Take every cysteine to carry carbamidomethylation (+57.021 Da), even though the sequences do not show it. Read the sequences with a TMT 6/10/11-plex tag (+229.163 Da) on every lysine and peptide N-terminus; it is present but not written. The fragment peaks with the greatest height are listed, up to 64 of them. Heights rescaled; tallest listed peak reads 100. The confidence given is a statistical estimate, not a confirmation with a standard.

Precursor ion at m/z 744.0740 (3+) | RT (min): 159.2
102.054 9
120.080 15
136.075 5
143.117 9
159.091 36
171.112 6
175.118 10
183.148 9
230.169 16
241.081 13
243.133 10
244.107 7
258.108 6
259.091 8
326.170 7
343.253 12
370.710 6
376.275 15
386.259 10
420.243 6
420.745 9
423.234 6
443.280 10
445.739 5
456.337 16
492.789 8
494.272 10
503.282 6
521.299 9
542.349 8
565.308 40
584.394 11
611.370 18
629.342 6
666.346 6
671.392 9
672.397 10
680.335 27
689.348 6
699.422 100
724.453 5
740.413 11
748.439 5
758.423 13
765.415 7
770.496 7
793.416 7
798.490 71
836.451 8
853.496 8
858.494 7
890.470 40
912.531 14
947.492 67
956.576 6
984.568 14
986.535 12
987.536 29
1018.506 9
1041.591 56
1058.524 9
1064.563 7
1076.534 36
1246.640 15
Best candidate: LIQDVWGIEGPIDAAFTR, 99%
Theoretical neutral mass: 2229.1997 Da
Precursor error: +0.2 ppm
Explained intensity: 69%
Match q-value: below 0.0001
From protein: SMB domain-containing protein (VTN, A0ABI8A335)
Position in protein: 186-203
Residues the ladder does not order: F16-T17
Ions assigned: y1 = 175.118 | y3 = 423.234 | y4 = 494.272 | y5 = 565.308 | y6 = 680.335 | y7 = 793.416 | y8 = 890.470 | y8^2 = 445.739 | y9 = 947.492 | y10 = 1076.534 | y12 = 1246.640 | b1 = 343.253 | b2 = 456.337 | b3 = 584.394 | b4 = 699.422 | b5 = 798.490 | b6 = 984.568 | b7 = 1041.591 | y10-H2O = 1058.524 | a5 = 770.496 | a6 = 956.576 | int GI-CO = 143.117 | int GI = 171.112 | int IE = 243.133 | int WG = 244.107 | int DAA = 258.108 | int PID = 326.170 | imm E = 102.054 | imm F = 120.080 | imm W = 159.091 | tag ion = 230.169

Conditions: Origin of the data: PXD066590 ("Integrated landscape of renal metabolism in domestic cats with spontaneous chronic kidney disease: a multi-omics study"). The biological material was derived from Felis catus. Sample details: material: kidney cortex. The enzyme used for digestion was trypsin. What were the spectra measured on? Orbitrap Fusion Lumos.